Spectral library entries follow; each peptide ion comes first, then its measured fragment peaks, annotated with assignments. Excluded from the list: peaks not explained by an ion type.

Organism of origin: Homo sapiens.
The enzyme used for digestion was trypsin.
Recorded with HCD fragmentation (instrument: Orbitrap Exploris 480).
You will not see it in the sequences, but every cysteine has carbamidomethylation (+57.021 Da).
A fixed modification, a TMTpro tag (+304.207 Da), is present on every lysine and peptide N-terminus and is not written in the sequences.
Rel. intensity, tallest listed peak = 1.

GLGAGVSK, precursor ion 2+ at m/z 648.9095
	305.214, 0.83 = cleaved tag
	362.236, 0.31 = b1
	447.325, 0.14 = a2
	451.319, 1.00 = y1
	475.319, 0.26 = b2
	532.340, 0.27 = b3
	538.351, 0.47 = y2
	603.379, 0.20 = b4
	637.419, 0.09 = y3
	640.399, 0.11 = precursor-NH3(2+)
	660.400, 0.27 = b5
	694.442, 0.32 = y4
	731.471, 0.16 = a6
	759.467, 0.34 = b6
	765.478, 0.14 = y5
	822.499, 0.33 = y6
	846.498, 0.21 = b7
	935.584, 0.12 = y7
Match confidence: 99%